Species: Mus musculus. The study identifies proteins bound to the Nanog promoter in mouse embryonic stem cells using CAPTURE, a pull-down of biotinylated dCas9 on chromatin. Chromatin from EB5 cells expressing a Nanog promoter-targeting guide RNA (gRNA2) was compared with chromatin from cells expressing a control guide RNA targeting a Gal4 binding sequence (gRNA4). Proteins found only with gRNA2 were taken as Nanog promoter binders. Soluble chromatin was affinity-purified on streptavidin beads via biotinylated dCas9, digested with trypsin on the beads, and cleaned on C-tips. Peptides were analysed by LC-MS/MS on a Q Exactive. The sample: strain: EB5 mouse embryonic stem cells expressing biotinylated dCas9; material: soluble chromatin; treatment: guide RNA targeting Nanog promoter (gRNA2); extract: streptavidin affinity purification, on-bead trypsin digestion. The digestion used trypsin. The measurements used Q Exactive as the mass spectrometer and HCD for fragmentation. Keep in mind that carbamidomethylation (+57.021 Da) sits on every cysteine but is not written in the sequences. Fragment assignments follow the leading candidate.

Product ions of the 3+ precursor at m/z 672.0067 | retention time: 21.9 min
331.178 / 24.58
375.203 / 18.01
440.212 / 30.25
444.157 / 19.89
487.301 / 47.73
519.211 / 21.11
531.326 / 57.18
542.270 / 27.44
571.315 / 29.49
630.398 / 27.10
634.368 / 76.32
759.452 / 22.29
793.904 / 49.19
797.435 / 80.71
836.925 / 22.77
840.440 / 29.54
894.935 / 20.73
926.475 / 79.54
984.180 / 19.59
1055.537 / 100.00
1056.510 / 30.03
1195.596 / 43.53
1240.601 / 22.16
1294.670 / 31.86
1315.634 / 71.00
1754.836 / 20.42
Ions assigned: 487.301 = y4, 634.368 = y5 +F, 797.435 = y6 +Y, 926.475 = y7 +E, 1315.634 = y10 +PYE, 571.315 = b6, 440.212 = b5-H2O, 519.211 = PYEE internal
Suggested sequence: AEGLSLQPYEEYFNVVR, highly likely
Modifications: none
Formula: C92H136N22O29
Share of listed intensity explained: 43%
Bonds covered: 6 of 16
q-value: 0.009
Organism: Mus musculus
Neutral mass: 2012.998 Da